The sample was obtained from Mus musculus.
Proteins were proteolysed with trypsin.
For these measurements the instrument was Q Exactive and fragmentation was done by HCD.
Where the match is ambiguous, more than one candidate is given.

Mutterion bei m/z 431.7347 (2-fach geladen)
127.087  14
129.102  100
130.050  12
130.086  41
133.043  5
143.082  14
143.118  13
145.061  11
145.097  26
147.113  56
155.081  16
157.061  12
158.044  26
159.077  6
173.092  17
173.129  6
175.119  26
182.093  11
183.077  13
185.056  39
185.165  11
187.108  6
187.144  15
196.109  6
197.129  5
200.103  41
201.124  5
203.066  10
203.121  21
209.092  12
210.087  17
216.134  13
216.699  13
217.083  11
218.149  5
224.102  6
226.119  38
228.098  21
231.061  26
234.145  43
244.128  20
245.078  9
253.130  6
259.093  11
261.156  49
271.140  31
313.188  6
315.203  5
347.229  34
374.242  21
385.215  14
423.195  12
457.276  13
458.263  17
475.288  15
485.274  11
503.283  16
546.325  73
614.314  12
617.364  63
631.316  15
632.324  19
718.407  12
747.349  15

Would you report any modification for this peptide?
Modifications to report: none.

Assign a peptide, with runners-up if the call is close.
GSTAAQLSK, almost certain

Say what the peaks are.
m/z 129.102: y1-H2O+
m/z 546.325: y5+
m/z 617.364: y6+
m/z 147.113: y1+
m/z 234.145: y2+
m/z 130.086: y1-NH3+
m/z 226.119: internal TAA-H2O
m/z 347.229: y3+
m/z 271.140: internal AAQ
m/z 228.098: b3-H2O+
m/z 244.128: internal TAA
m/z 458.263: y4-NH3+
m/z 475.288: y4+
m/z 457.276: y4-H2O+
m/z 216.134: y2-H2O+
m/z 718.407: y7+
m/z 145.061: b2+
m/z 313.188: internal AQL

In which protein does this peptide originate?
Leukocyte elastase inhibitor A (Serpinb1a, Q9D154), residues 48 to 56 (not unique: other genes encoding it, 2).

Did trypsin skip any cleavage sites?
None were missed.

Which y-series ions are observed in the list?
y1, y2, y3, y4, y5, y6 and y7.